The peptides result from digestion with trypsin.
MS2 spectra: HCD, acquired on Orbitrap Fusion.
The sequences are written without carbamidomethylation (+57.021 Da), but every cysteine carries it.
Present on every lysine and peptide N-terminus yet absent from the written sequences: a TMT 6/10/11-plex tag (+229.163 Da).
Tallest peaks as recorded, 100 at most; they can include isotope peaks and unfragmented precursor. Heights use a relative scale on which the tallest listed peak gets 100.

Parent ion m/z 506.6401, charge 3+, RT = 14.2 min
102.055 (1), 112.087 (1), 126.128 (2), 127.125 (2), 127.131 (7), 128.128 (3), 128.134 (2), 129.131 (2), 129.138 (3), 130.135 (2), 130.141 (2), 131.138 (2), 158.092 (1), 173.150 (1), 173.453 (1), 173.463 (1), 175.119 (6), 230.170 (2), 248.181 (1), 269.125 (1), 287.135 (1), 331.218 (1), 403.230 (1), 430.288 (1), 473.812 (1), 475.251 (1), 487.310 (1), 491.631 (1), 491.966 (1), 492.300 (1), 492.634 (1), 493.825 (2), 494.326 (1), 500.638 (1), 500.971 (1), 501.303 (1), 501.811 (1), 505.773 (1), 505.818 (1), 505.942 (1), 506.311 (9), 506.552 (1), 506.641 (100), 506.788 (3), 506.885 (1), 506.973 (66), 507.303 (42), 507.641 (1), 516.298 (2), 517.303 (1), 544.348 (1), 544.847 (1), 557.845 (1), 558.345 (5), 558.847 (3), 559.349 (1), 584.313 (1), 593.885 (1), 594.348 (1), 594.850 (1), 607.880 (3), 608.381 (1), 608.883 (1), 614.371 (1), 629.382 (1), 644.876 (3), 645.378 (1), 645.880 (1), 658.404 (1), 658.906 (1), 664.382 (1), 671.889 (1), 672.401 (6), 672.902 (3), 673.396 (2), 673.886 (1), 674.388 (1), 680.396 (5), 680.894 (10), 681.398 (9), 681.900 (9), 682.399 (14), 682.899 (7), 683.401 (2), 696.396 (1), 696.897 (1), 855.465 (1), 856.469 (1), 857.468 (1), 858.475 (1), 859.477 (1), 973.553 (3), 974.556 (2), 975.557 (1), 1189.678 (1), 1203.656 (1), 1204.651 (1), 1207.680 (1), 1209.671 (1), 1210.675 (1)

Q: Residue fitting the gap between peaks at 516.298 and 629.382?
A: The peaks are 113.084 apart, matching leucine or isoleucine (L/I) with residue mass 113.084.

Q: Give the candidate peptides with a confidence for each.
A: TGQIKEVER
Estimated probability: 0.99

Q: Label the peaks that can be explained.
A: imm E (102.055), imm R-NH3 (112.087), reporter (126.128), reporter (127.125), reporter (127.131), reporter (128.128), reporter (128.134), reporter (129.131), reporter (129.138), reporter (130.135), reporter (130.141), reporter (131.138), y1-NH3 (158.092), y1 (175.119), whole tag (230.170), y2-NH3 (287.135), b1 (331.218), y3 (403.230), b5 2+ (493.825), b5 2+ 13C (494.326), precursor-H2O 3+ (500.638), precursor-H2O 3+ 13C (500.971), precursor-H2O 3+ 13C2 (501.303), precursor 3+ (506.641), precursor 3+ 13C (506.973), precursor 3+ 13C2 (507.303), precursor 3+ 13C3 (507.641), b3 (516.298), b3 13C (517.303), b6 2+ (558.345), b6 2+ 13C (558.847), b6 2+ 13C2 (559.349), y8 2+ (594.348), y8 2+ 13C (594.850), b7 2+ (607.880), b7 2+ 13C (608.381), b7 2+ 13C2 (608.883), b4 (629.382), b8 2+ (672.401), b8 2+ 13C (672.902)

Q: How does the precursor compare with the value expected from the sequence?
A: Theory gives m/z 506.6399; the error is then +0.4 ppm.